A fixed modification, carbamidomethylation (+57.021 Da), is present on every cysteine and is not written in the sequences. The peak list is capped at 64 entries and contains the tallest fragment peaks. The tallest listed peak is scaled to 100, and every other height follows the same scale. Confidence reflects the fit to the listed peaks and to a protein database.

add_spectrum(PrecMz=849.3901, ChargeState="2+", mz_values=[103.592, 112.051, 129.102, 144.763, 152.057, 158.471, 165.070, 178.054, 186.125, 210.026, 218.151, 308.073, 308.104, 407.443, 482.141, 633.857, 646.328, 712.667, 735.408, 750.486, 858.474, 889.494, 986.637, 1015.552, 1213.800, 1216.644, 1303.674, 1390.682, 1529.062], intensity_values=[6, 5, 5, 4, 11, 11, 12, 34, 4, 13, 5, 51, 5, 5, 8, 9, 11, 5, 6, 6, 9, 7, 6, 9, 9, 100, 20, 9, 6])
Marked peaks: 218.151 -> y2 +AK, 889.494 -> y9, 1216.644 -> y12 +PET, 1303.674 -> y13 +S, 1390.682 -> y14 +S, 308.073 -> b2 +M(ox)C, 482.141 -> b4 +SS, 129.102 -> y1-H2O
Peptide candidates: {"M(ox)CSSPETGLSLETAAK": "90%"}
Elemental formula: C68H116N18O28S2; Calculated mass: 1696.7648 Da; Intensity explained: 52%; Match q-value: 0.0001; Order taken from the database: M1-C2, P5-T7, G8-A14, A15-K16

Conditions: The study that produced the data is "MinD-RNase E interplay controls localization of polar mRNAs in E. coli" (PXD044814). This sample is of Escherichia coli origin. The sample: strain: chi1488 (minicell-producing); material: minicells (cell poles); extract: anti-GFP pull-down of MS2-GFP-bound RNA, on-bead tryptic digest. The protein sample was treated with trypsin for digestion. The peptides were measured on Q Exactive Plus. The software merged each recognised isotope cluster into one peak at charge 1.